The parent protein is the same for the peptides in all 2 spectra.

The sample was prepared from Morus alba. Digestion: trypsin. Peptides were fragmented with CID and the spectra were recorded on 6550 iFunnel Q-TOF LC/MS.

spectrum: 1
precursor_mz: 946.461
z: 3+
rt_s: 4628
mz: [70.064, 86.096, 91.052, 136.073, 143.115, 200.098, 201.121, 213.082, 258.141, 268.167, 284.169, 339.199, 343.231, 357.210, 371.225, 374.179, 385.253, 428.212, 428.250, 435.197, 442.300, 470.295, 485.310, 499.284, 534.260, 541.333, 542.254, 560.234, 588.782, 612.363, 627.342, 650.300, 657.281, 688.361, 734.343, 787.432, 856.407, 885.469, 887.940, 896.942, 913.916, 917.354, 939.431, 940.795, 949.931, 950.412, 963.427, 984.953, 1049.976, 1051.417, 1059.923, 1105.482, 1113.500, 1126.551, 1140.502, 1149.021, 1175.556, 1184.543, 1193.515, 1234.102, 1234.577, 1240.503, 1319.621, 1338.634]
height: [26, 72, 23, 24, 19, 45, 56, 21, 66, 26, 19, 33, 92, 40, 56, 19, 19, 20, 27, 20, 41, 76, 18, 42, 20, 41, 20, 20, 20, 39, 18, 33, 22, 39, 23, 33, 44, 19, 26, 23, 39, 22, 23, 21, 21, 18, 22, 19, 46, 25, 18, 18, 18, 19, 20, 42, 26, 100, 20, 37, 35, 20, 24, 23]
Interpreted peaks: 284.169 [y2]; 688.361 [y6]; 787.432 [y7]; 1175.556 [y10]; 1338.634 [y11]; 734.343 [y12(2+)]; 856.407 [y14(2+)]; 913.916 [y15(2+)]; 984.953 [y17(2+)]; 1113.500 [y19(2+)]; 1149.021 [y20(2+)]; 1184.543 [y21(2+)]; 201.121 [b2]; 258.141 [b3]; 371.225 [b4]; 470.295 [b5]; 541.333 [b6]; 612.363 [b7]; 1140.502 [y20-17(2+)]; 343.231 [a4]; 442.300 [a5]; 940.795 [precursor-17(3+)]; 357.210 [int(SGLV)]; 70.064 [P immonium]; 86.096 [L/I immonium]; 136.073 [Y immonium]
Match: ISGLVAAQEAADPFEYC[+57.0215]DIVTTTTHK - high

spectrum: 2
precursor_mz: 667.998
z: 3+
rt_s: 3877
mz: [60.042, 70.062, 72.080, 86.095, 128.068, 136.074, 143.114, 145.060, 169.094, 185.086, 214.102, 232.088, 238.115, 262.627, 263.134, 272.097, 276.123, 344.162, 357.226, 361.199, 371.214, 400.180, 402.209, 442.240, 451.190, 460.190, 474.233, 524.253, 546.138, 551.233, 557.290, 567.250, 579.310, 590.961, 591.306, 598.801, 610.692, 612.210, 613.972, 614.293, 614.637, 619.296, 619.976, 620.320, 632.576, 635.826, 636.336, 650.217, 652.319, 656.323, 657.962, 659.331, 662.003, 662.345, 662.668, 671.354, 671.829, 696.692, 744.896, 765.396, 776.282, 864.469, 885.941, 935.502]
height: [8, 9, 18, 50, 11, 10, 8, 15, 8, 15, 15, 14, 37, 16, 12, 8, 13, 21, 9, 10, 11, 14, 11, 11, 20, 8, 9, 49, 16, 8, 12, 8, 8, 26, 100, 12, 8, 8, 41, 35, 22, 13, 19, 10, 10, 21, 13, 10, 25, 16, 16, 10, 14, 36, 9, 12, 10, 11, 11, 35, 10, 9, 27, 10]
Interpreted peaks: 214.102 [y3(2+)]; 524.253 [y4]; 652.319 [y5]; 765.396 [y6]; 864.469 [y7]; 935.502 [y8]; 635.826 [y11(2+)]; 671.354 [y12(2+)]; 744.896 [y13(2+)]; 885.941 [y16(2+)]; 619.976 [y17(3+)]; 145.060 [b2]; 400.180 [b5]; 591.306 [y10-18(2+)]; 662.345 [y12-18(2+)]; 662.003 [precursor-18(3+)]; 70.062 [P immonium]; 72.080 [V immonium]; 86.095 [L/I immonium]; 136.074 [Y immonium]
Match: SGSPANFAAYTAVLQPHDR - high

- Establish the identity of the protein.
  Serine hydroxymethyltransferase (L484_026837, W9RUJ2, Morus notabilis).

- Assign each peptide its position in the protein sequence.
  SGSPANFAAYTAVLQPHDR (105-123), ISGLVAAQEAADPFEYCDIVTTTTHK (219-244).

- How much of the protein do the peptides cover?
  Sequence coverage is 10% (45 of 471 residues).